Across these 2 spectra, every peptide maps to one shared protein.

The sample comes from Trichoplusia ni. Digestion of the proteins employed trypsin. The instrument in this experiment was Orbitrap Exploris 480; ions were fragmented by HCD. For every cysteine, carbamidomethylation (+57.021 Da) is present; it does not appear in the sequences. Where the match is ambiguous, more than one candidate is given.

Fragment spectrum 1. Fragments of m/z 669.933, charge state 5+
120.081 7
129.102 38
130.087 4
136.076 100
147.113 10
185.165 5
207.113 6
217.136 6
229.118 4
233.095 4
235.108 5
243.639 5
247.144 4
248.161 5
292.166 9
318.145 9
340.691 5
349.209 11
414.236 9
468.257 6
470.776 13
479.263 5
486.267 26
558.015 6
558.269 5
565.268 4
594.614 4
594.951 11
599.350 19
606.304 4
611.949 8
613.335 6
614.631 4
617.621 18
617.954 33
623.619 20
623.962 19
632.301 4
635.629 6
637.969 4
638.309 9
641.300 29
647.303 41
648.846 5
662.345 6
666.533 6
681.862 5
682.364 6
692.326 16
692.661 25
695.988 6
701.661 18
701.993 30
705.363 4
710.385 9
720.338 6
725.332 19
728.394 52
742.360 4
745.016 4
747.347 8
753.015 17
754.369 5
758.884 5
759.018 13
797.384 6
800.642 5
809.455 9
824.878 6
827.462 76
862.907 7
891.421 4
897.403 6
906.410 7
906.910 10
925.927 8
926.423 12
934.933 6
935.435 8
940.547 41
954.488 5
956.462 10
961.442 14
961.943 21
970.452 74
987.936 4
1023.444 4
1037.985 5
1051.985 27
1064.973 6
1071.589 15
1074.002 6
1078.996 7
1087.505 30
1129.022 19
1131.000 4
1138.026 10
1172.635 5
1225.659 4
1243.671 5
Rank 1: KYTAAHRHFLHSCDGSAYATMLVELHTTK - secure
Assignments:
120.081  F immonium
129.102  y1-H2O
130.087  y1-NH3
136.076  Y immonium
147.113  y1
207.113  internal AY-CO
229.118  internal VE
233.095  internal TM
235.108  internal AY
243.639  y4^2+
248.161  y2
292.166  b2
349.209  y3
414.236  y7^2+
468.257  y4-H2O
470.776  y8^2+
479.263  internal VELH
486.267  y4
594.614  b15^3+
599.350  y5
613.335  b10^2+
623.619  b16^3+
647.303  b17^3+
666.533  precursor-NH3^5+
681.862  b11^2+
682.364  b11^2+ M+1
701.661  b18^3+
701.993  b18^3+ M+1
710.385  y6-H2O
725.332  b19^3+
728.394  y6
759.018  b20^3+
809.455  y7-H2O
827.462  y7
862.907  b14^2+
891.421  b15^2+
925.927  b16-H2O^2+
926.423  b16-NH3^2+
934.933  b16^2+
935.435  b16^2+ M+1
940.547  y8
961.442  b17-H2O^2+
961.943  b17-NH3^2+
970.452  b17^2+
1051.985  b18^2+
1071.589  y9
1078.996  b19-NH3^2+
1087.505  b19^2+
1129.022  b20-H2O^2+
1138.026  b20^2+
1172.635  y10
1225.659  b10
1243.671  y11

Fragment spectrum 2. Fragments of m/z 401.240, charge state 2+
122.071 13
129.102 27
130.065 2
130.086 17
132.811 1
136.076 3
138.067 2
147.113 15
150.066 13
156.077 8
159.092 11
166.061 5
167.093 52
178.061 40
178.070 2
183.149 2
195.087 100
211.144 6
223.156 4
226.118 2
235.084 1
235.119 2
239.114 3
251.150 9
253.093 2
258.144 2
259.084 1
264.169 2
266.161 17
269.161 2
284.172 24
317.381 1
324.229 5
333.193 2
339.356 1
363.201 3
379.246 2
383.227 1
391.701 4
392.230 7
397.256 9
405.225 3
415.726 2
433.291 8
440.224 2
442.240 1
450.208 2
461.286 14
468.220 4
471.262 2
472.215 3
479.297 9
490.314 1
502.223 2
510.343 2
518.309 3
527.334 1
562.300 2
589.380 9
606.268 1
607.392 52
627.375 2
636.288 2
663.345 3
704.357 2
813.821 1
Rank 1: GHPLLHK - secure
Assignments:
129.102  y1-H2O
130.086  y1-NH3
147.113  y1
167.093  a2
183.149  internal PL-CO
195.087  b2
211.144  internal PL
223.156  internal LH-CO
235.119  internal HP
251.150  internal LH
266.161  y2-H2O
284.172  y2
324.229  internal PLL
379.246  y3-H2O
392.230  precursor-H2O^2+
397.256  y3
405.225  b4
461.286  internal HPLL
490.314  a5
510.343  y4
518.309  b5
607.392  y5

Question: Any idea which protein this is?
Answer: Golgi to ER traffic protein 4 homolog (LOC113492173, A0A7E5VAL3).

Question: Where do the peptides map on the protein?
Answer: GHPLLHK (126-132), KYTAAHRHFLHSCDGSAYATMLVELHTTK (143-171).

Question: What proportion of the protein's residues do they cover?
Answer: Covered residues: 36/317 (11%).